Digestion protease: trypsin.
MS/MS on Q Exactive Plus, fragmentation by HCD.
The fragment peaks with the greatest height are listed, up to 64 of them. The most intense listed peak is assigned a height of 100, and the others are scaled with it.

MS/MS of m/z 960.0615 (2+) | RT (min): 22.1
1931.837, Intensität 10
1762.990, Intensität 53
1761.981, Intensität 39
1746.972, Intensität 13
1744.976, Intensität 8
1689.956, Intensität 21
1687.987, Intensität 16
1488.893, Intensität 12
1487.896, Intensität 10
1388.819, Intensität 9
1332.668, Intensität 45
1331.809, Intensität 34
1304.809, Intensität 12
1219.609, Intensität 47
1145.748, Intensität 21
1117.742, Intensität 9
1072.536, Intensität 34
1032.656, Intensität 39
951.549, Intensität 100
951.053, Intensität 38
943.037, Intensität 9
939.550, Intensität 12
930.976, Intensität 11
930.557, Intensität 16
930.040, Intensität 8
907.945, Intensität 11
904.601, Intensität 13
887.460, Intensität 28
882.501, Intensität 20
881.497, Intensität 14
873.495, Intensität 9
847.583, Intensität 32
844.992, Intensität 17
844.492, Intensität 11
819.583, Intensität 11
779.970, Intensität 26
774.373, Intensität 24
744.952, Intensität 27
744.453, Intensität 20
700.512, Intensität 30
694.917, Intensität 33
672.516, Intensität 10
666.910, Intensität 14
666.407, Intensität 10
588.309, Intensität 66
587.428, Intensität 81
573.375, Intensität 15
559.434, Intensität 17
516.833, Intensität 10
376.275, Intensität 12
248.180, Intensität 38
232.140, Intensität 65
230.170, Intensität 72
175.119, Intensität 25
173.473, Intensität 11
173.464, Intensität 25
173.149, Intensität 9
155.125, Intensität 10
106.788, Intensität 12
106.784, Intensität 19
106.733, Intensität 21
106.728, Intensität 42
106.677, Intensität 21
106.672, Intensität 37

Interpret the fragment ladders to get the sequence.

The precursor's neutral mass is 1918.108 Da, given m/z 960.0615 and charge 2+.

y ions: C-terminus first, starting mass water plus a proton (19.018):
y1 175.119: +156.101 = R
y2 232.140: +57.021 = G
y? 588.309: +356.169 = a gap, left open
y? 774.373: +186.064 = a mass that would fit W, or A + D, or E + G
y? 887.460: +113.087 = L/I
y? 1072.536: +185.076 = a mass that would fit A + N, or G + Q
y? 1219.609: +147.073 = F
Between the last y ion and the whole peptide (MH+): 699.51 = a mass that would fit K(+229.16) + L/I, after taking off the terminal +229.16

We read the b series from the N-terminus, starting from a proton (1.007):
b1 587.428: +586.421 = K(+229.16) with the terminal +229.16
b2 700.512: +113.084 = L/I
b3 847.583: +147.071 = F
b4 904.601: +57.018 = G
b5 1032.656: +128.055 = Q
b6 1145.748: +113.092 = L/I
b? 1331.809: +186.061 = a mass that would fit W, or A + D, or E + G
b? 1388.819: +57.010 = G
b? 1487.896: +99.077 = V
b? 1687.987: +200.091 = a mass that would fit A + E
From the final b ion to the full peptide (MH+, water subtracted): 213.12 = a mass that would fit G + R, or N + V

Result: (tmt)-K(tmt)LFGQL{186.061}GV{200.091}GR, incomplete where a mass is shown. I and L are not distinguished.

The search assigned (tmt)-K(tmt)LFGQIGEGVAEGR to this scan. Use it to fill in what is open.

186.061 = GE (calculated 186.064)
200.091 = AE (calculated 200.080)
Whole peptide: calculated 1918.104 Da, measured 1918.108.

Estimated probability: 0.99
Fragment matches:
175.12  y1
230.17  tag ion
232.14  y2
559.43  a1
587.43  b1
588.31  y6
666.41  b8++
666.91  b8++ isotope
672.52  a2
694.92  b9++
700.51  b2
744.45  b10++
744.95  b10++ isotope
774.37  y8
779.97  b11++
819.58  a3
844.49  b12++
844.99  b12++ isotope
847.58  b3
887.46  y9
904.60  b4
951.05  p-H2O++
951.55  p-NH3++
1032.66  b5
1072.54  y11
1117.74  a6
1145.75  b6
1219.61  y12
1331.81  b8
1388.82  b9
1487.90  b10
1488.89  b10 isotope
1687.99  b12